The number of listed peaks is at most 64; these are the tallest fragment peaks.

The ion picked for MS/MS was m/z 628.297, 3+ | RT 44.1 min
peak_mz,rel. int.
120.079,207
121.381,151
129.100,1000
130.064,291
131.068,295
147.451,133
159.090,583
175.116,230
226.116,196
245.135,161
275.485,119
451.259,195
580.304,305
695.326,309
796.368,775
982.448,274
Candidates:
- KVPQC(cam)NSSWTDEYIR 90%
Molecular formula: C81H123N23O27S
Calculated mass: 1881.8679 Da
Intensity explained: 55%
Cleavages seen: 6 of 14
Precursor neutral mass: 1881.869 Da
Order not fixed by the main ion series: K1-S8, Y13-I14
Peak assignments: 175.116 is y1 +R | 451.259 is y3 +YI | 580.304 is y4 +E | 695.326 is y5 +D | 796.368 is y6 +T | 982.448 is y7 +W | 226.116 is internal-PQ | 159.090 is imm(W)

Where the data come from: This one is from Arabidopsis thaliana. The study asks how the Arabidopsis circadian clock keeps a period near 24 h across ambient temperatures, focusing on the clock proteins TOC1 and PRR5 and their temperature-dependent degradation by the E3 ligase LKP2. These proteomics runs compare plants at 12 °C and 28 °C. Enzymatic digestion was performed using trypsin. Spectra from Orbitrap Exploris 480, fragmentation method HCD.